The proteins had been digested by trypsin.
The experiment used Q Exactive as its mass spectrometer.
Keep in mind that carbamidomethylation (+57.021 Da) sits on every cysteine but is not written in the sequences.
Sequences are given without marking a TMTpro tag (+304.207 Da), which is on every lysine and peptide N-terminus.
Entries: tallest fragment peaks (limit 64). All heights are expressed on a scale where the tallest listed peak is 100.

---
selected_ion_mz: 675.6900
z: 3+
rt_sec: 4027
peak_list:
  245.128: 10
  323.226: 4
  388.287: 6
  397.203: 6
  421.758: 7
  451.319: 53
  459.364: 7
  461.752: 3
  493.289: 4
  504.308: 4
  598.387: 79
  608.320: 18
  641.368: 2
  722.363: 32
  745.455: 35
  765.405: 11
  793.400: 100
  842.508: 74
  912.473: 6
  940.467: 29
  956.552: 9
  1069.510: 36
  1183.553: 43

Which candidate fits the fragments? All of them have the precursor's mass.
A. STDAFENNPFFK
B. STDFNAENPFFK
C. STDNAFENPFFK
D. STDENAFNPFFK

Option C: STDNAFENPFFK.

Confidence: very strong
Peak labels:
793.400: b5
598.387: y2
842.508: y4
451.319: y1
1183.553: b8
1069.510: b7
745.455: y3
722.363: b4
940.467: b6
608.320: b3
765.405: a5
245.128: PF internal
956.552: y5
421.758: y4(2+)
912.473: a6
493.289: b2